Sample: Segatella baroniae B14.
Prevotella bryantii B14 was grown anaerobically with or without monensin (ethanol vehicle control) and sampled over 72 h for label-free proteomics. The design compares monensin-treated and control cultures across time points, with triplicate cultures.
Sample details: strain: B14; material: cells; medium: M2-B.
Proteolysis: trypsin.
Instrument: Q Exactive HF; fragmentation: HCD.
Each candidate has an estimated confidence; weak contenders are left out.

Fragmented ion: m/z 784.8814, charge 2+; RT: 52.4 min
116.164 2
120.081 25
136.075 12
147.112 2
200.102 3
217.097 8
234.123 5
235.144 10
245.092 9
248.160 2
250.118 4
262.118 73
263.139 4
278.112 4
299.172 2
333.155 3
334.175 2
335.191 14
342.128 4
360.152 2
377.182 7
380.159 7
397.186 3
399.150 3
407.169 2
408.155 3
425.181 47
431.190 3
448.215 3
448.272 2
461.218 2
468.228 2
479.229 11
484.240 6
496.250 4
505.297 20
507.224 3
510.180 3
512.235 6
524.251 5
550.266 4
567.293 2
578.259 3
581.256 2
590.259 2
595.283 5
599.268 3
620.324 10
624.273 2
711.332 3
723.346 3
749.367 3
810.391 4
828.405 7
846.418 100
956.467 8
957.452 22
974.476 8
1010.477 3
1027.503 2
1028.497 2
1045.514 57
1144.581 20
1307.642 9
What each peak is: 846.42 (y8); 262.12 (b2); 1045.51 (y10); 425.18 (b3); 120.08 (Imm-F); 957.45 (y9-NH3); 505.30 (y5); 1144.58 (y11); 335.19 (y3); 136.08 (Imm-Y); 479.23 (y9-NH3++); 620.32 (y6); 235.14 (YV-CO internal); 245.09 (b2-NH3); 1307.64 (y12); 974.48 (y9); 956.47 (y9-H2O); 377.18 (NYV internal); 828.41 (y8-H2O); 512.24 (PEDGI internal); 595.28 (b5); 524.25 (b4); 234.12 (a2); 278.11 (NY internal); 263.14 (YV internal); 250.12 (NY-CO internal); 342.13 (PED internal); 397.19 (a3); 507.22 (b4-NH3); 399.15 (PEDG internal); 448.22 (NYVA internal); 599.27 (PEDGIS internal); 200.10 (AQ internal); 749.37 (y7); 408.16 (b3-NH3); 578.26 (b5-NH3); 723.35 (b6); 1028.50 (y10-NH3); 334.18 (YVA internal); 1027.50 (y10-H2O); 248.16 (y2); 407.17 (b3-H2O); 147.11 (y1); 299.17 (VAQ internal); 448.27 (y4); 567.29 (a5)
Best candidate: FNYVAQPEDGISTK
Conf.: firm, 99%
Not ruled out: n/a
Theoretical neutral mass: 1567.7518 Da; Precursor mass error: -2.3 ppm; Bond coverage: 12 of 13; Organism: Segatella baroniae